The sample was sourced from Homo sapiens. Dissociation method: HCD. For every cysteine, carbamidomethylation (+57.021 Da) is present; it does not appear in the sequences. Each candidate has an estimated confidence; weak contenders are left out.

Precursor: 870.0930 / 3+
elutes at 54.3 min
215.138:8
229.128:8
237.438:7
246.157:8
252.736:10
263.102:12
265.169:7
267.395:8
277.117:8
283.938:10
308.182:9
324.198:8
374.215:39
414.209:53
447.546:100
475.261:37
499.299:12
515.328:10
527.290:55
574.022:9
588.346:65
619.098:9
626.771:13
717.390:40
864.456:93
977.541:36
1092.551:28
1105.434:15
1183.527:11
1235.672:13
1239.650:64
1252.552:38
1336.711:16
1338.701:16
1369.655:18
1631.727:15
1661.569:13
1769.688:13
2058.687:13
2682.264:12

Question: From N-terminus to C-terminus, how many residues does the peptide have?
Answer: It has 24 residues.

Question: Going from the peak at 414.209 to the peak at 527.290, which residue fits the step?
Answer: That is a gap of 113.081, so it matches leucine or isoleucine (L/I) (residue mass 113.084).

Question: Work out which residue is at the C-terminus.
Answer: It is arginine (R).

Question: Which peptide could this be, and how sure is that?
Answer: {"[Acetyl]-TNRIPESGGDNSVFDIFELTGAAR": "99%"}

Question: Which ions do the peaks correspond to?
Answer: 215.138 (internal LT), 229.128 (y2-NH3), 246.157 (y2), 263.102 (internal FD), 277.117 (internal FE), 374.215 (y4), 414.209 (b3), 475.261 (y5), 499.299 (a4), 527.290 (b4), 588.346 (y6), 626.771 (b12-H2O^2+), 717.390 (y7), 864.456 (y8), 977.541 (y9), 1183.527 (b11), 1239.650 (y11), 1252.552 (b12-H2O), 1338.701 (y12), 1631.727 (b15)